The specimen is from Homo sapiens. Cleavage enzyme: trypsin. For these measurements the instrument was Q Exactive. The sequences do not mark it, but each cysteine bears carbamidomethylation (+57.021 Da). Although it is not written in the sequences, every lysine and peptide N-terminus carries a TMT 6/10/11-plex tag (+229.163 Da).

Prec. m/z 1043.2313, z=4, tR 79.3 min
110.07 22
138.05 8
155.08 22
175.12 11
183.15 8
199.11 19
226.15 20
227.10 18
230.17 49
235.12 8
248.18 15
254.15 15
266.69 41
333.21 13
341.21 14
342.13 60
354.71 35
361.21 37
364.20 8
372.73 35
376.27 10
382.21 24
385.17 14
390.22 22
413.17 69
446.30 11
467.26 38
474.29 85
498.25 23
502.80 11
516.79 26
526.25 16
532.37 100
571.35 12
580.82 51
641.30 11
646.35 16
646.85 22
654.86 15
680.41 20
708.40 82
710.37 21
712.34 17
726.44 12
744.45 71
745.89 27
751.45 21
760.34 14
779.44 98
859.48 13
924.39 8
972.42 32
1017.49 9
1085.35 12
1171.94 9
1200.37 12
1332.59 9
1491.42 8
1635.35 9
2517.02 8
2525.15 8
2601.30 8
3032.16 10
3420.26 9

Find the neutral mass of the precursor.
4168.896 Da, the result of (m/z minus 1.00728) times 4.

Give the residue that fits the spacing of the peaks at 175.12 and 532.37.
Gap of 357.25 observed, consistent with residue mass 357.26 for lysine (K) with a TMT 6/10/11-plex tag.

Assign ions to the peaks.
| m/z | ion |
|---|---|
| 175.12 | y1 +R |
| 532.37 | y2 +K |
| 266.69 | y2++ |
| 744.45 | y4 +PD |
| 372.73 | y4++ |
| 859.48 | y5 +D |
| 760.34 | y11++ |
| 361.21 | b1 +M |
| 474.29 | b2 +L |
| 571.35 | b3 +P |
| 708.40 | b4 +H |
| 354.71 | b4++ |
| 779.44 | b5 +A |
| 390.22 | b5++ |
| 467.26 | b7++ +PG |
| 516.79 | b8++ +V |
| 580.82 | b9++ +Q |
| 646.35 | b10++ +M |
| 710.37 | b11++ +Q |
| 745.89 | b12++ +A |
| 726.44 | y4-H2O |
| 972.42 | y15-H3PO4++ |
| 333.21 | a1 |
| 446.30 | a2 |
| 680.41 | a4 |
| 751.45 | a5 |
| 155.08 | internal-PG |
| 199.11 | internal-PE-CO |
| 227.10 | internal-PE |
| 235.12 | internal-PH |
| 254.15 | internal-PGV |
| 342.13 | internal-PED |
| 382.21 | internal-PGVQ |
| 413.17 | internal-PEDA |
| 526.25 | internal-PEDAI |
| 641.30 | internal-PGVQMQ |
| 110.07 | immonium H |
| 230.17 | tag ion |
| 646.85 | b10++ isotope |

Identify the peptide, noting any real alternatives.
{"MLPHAPGVQMQAIPEDAIPEES[Phospho]GDEDEDDPDKR": "very high, 99%"}

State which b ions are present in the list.
b1, b2, b3, b4, b5, b7, b8, b9, b10, b11 and b12.

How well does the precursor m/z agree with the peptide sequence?
Theoretical m/z = 1043.2326, thus error = -1.2 ppm.